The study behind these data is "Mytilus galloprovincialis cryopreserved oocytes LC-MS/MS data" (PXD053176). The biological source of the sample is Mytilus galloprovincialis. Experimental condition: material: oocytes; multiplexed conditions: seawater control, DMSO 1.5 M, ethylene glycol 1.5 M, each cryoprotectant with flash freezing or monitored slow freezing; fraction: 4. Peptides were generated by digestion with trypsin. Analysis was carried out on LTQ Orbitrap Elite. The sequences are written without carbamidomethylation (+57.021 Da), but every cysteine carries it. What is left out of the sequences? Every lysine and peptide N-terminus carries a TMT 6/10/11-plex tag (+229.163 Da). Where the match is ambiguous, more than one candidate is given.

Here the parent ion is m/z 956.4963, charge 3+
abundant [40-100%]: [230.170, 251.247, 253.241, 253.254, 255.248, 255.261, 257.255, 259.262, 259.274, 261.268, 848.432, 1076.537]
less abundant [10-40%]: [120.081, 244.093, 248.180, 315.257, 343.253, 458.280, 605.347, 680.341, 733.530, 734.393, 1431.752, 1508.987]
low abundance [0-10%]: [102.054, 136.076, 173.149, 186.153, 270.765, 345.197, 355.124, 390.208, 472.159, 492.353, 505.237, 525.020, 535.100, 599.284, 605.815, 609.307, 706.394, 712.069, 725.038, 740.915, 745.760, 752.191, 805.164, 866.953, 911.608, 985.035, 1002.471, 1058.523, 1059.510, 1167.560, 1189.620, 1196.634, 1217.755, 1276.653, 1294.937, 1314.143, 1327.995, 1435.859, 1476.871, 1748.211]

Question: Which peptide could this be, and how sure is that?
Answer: IDFENIDISCPNNEEDKK - 0.99

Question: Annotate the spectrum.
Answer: 102.054 immonium E, 120.081 immonium F, 230.170 tag ion, 315.257 a1, 343.253 b1, 458.280 b2, 605.347 b3, 706.394 a4, 733.530 y2, 734.393 b4, 848.432 b5, 1058.523 b7-H2O, 1059.510 b7-NH3, 1076.537 b7, 1189.620 b8, 1276.653 b9

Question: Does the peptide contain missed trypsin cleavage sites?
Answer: 1 found, after K17.

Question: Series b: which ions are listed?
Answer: b1, b2, b3, b4, b5, b7, b8 and b9.

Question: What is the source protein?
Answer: SH3 domain-binding glutamic acid-rich protein (MGAL_10B067948, A0A8B6E8T3), residues 32 to 49.